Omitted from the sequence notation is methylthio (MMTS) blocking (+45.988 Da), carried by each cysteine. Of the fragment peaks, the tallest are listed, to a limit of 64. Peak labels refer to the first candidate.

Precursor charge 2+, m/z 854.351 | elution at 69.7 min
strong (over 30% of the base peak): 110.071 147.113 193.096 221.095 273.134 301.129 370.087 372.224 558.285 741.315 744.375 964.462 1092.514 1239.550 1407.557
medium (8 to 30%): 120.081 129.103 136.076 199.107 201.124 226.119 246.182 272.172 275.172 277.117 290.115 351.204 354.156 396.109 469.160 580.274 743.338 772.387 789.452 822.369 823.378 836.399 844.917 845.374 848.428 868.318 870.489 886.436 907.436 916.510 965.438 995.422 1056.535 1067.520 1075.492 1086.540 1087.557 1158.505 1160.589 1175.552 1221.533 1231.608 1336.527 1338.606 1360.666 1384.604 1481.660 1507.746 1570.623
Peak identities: 147.113 is y1, 275.172 is y2, 372.224 is y3, 558.285 is y5, 744.375 is y6, 907.436 is y7, 964.462 is y8, 1092.514 is y9, 1239.550 is y10, 1338.606 is y11, 221.095 is b2, 370.087 is b3, 469.160 is b4, 129.103 is y1-H2O, 1075.492 is y9-NH3, 1175.552 is y10-CH4SO, 1221.533 is y10-H2O, 193.096 is a2, 396.109 is internal CVM(ox), 136.076 is Imm-Y
Assignment: GYCVM(ox)QGYWGEPQK
Confidence: 0.99
Elemental formula: C75H106N18O22S3
Intensity explained: 43%
Measured neutral mass: 1706.687 Da
Residues whose order the peaks leave open: G1-Y2, G10-E11

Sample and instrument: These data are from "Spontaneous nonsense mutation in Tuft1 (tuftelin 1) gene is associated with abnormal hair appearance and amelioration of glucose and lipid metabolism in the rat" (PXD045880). Sample origin: Rattus norvegicus. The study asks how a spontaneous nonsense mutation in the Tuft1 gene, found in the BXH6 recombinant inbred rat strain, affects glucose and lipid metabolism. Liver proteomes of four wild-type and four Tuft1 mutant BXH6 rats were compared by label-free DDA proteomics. Sample details: strain: BXH6 recombinant inbred; material: liver; genotype: wild type. Digestion protease: trypsin. The instrument in this experiment was Orbitrap Exploris 480; ions were fragmented by HCD.